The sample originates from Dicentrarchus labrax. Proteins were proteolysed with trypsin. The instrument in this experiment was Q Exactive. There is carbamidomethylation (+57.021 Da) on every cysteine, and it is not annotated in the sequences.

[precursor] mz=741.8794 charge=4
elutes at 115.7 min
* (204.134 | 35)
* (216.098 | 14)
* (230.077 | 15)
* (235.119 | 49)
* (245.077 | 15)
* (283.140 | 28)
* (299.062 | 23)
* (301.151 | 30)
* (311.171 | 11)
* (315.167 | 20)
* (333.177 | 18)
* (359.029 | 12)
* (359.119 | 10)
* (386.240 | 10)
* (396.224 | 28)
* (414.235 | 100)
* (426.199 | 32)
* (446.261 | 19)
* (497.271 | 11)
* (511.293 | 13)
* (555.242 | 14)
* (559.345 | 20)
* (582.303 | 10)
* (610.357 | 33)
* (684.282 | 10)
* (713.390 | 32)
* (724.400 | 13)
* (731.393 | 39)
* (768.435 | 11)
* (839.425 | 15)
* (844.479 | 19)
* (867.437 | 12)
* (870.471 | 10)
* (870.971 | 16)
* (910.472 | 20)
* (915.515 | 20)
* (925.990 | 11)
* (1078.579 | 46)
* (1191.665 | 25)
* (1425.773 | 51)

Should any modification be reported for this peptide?
Yes, this peptide carries deamidation on N1.

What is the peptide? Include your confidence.
N[Deamidated]GKIPVNDEEQTNVPHIYAIGDILEGK
Confidence in the match: 98%

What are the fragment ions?
414.235 b4, 1425.773 y13, 235.119 int(PH), 1078.579 y10, 731.393 y7, 204.134 y2, 610.357 b6, 713.390 y13++, 426.199 int(PVND), 301.151 b3, 283.140 b3-H2O, 396.224 b4-H2O, 1191.665 y11, 915.515 y9, 315.167 y3-H2O, 559.345 y5, 844.479 y8, 446.261 y4, 333.177 y3, 870.971 y16++ isotope, 230.077 int(ND), 245.077 int(DE), 839.425 b8, 216.098 int(TN), 555.242 int(PVNDE), 724.400 b7, 511.293 b5, 925.990 y17-NH3++, 311.171 int(PVN), 359.119 int(NDE), 386.240 a4, 684.282 int(PVNDEE), 582.303 int(PHIYA), 870.471 y16++

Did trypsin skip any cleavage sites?
n = 1; after K3.

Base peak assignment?
It is b4 at m/z 414.235: the first 4 residues (NGKI), charge 1+.